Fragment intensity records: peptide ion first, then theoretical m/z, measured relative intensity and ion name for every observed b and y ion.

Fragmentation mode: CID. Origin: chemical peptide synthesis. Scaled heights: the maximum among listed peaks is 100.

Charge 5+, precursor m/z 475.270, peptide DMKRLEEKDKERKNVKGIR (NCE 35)
158.44	1	y4+++
173.12	1	y3++
175.12	3	y1
177.76	1	b4+++
215.46	1	b5+++
237.16	1	y4++
247.07	1	b2
258.47	1	b6+++
266.14	1	b4++
272.18	1	y7+++
286.70	1	y5++
288.20	1	y2
301.48	1	b7+++
322.68	1	b5++
324.21	3	y8+++
343.72	1	y6++
344.18	1	b8+++
345.22	23	y3
367.23	2	y9+++
375.17	1	b3
382.53	1	b9+++
387.20	2	b6++
409.93	100	y10+++
425.22	16	b10+++
451.72	6	b7++
468.24	25	b11+++
485.82	5	y8++
490.97	2	y12+++
515.77	12	b8++
520.27	4	b12+++
533.98	10	y13+++
550.34	11	y9++
562.97	7	b13+++
572.39	4	y5
573.28	25	b9++
577.00	2	y14+++
600.98	3	b14+++
614.39	3	y10++
614.69	3	y15+++
634.01	7	b15+++
637.33	1	b10++
644.35	1	b5
666.72	1	y16+++
671.90	4	y11++
676.71	1	b16+++
686.43	1	y6
695.71	1	b17+++
701.85	1	b11++
709.42	1	y17+++
733.41	1	b18+++
735.95	1	y12++
753.10	1	y18+++
773.40	3	b6
814.53	1	y7
900.97	1	b14++
902.44	1	b7
999.58	1	y16++
1014.55	1	b16++
1030.54	1	b8
1145.56	1	b9
1402.70	1	b11

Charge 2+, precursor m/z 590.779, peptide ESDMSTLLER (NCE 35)
175.12	8	y1
217.08	3	b2
304.16	54	y2
316.19	1	y5++
332.11	7	b3
417.25	95	y3
463.15	6	b4
482.74	3	y8++
526.26	3	y9++
530.33	51	y4
550.18	6	b5
631.38	61	y5
651.23	3	b6
718.41	100	y6
764.31	9	b7
849.45	12	y7
877.40	9	b8
964.48	15	y8
1006.44	6	b9
1051.51	1	y9

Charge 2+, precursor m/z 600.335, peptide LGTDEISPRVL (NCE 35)
171.11	1	b2
231.17	2	y2
272.16	5	b3
286.18	2	y5++
387.19	13	b4
387.27	13	y3
407.25	1	y7++
484.32	66	y4
485.25	19	b9++
515.28	9	y9++
516.23	20	b5
534.79	48	b10++
543.79	15	y10++
571.36	100	y5
629.31	27	b6
684.44	40	y6
716.35	20	b7
813.40	17	b8
813.48	17	y7
928.51	10	y8
969.50	4	b9
1029.56	2	y9
1068.57	4	b10
1086.58	3	y10

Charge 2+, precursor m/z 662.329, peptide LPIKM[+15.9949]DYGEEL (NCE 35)
211.14	3	b2
261.14	4	y2
300.18	1	b5++
324.23	4	b3
357.70	1	b6++
390.19	1	y3
439.23	1	b7++
447.21	2	y4
452.32	4	b4
467.74	1	b8++
500.72	3	y8++
532.26	17	b9++
557.26	2	y9++
596.78	100	b10++
599.36	2	b5
605.79	64	y10++
610.27	8	y5
714.39	13	b6
725.30	1	y6
872.33	2	y7
877.45	16	b7
934.47	6	b8
1000.43	13	y8
1063.51	27	b9
1113.51	7	y9
1192.56	4	b10
1210.57	2	y10

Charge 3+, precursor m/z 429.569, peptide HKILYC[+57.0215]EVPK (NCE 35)
147.11	11	y1
172.12	1	y3++
190.13	1	b3++
244.17	47	y2
246.67	7	b4++
266.16	5	b2
316.66	16	y5++
328.20	25	b5++
343.23	20	y3
379.25	10	b3
398.19	22	y6++
408.22	14	b6++
472.28	53	y4
472.74	53	b7++
492.33	12	b4
511.27	2	y8++
522.27	100	b8++
570.80	18	b9++
575.32	18	y9++
632.31	65	y5
655.39	11	b5
795.37	15	y6
815.42	1	b6
908.45	1	y7
944.47	4	b7
1021.54	1	y8
1043.53	7	b8

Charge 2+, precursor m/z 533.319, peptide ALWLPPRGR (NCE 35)
175.12	4	y1
185.13	5	b2
232.14	4	y2
243.15	2	y4++
291.68	35	y5++
348.22	15	y6++
371.21	51	b3
388.24	2	y3
441.26	49	y7++
446.26	5	b8++
484.29	12	b4
485.29	9	y4
497.80	8	y8++
581.34	2	b5
582.35	100	y5
678.40	19	b6
695.43	14	y6
834.50	3	b7
881.51	4	y7
891.52	5	b8

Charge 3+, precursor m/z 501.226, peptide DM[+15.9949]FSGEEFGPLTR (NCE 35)
175.12	1	y1
195.13	1	y3++
243.66	27	y4++
263.07	23	b2
272.17	17	y5++
276.17	2	y2
345.70	19	y6++
389.25	6	y3
410.14	8	b3
410.22	8	y7++
486.30	100	y4
497.17	1	b4
543.32	67	y5
546.77	2	y10++
554.19	3	b5
620.30	14	y11++
683.23	16	b6
690.39	18	y6
812.28	66	b7
819.44	1	y7
959.35	11	b8
1005.50	1	y9
1016.37	11	b9
1113.42	1	b10

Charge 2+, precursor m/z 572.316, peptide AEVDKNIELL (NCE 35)
201.09	9	b2
245.19	14	y2
272.14	1	b5++
300.16	4	b3
329.16	1	b6++
365.23	1	y6++
374.23	5	y3
385.71	1	b7++
415.18	3	b4
450.23	9	b8++
472.28	8	y8++
487.31	2	y4
506.77	100	b9++
543.28	3	b5
601.36	2	y5
657.32	1	b6
729.45	3	y6
770.40	12	b7
844.48	7	y7
899.45	40	b8
943.55	11	y8
1012.53	15	b9

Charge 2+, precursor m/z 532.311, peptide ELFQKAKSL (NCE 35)
219.13	37	y2
243.13	17	b2
323.68	1	b5++
337.71	2	y6++
347.23	19	y3
359.20	3	b6++
390.20	7	b3
411.25	68	y7++
418.27	23	y4
423.25	19	b7++
466.76	100	b8++
467.79	64	y8++
518.26	10	b4
546.36	31	y5
646.36	7	b5
674.42	30	y6
717.39	16	b6
821.49	47	y7
845.49	50	b7
932.52	3	b8
934.57	2	y8

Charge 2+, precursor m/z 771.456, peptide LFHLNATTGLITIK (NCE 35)
260.20	2	y2
261.16	1	b2
361.24	7	y3
373.24	1	y7++
398.22	23	b3
399.22	3	b7++
459.29	1	y9++
474.33	4	y4
478.25	1	b9++
511.30	12	b4
516.31	1	y10++
534.80	1	b10++
572.85	1	y11++
587.41	2	y5
591.34	1	b11++
625.35	9	b5
641.38	100	y12++
641.86	100	b12++
644.43	7	y6
696.38	11	b6
698.40	1	b13++
714.91	11	y13++
745.48	10	y7
797.43	4	b7
846.53	21	y8
898.48	3	b8
917.57	18	y9
955.50	2	b9
1031.61	59	y10
1068.58	8	b10
1144.69	32	y11
1181.67	12	b11
1281.75	3	y12
1282.72	4	b12
1395.80	3	b13
1428.82	1	y13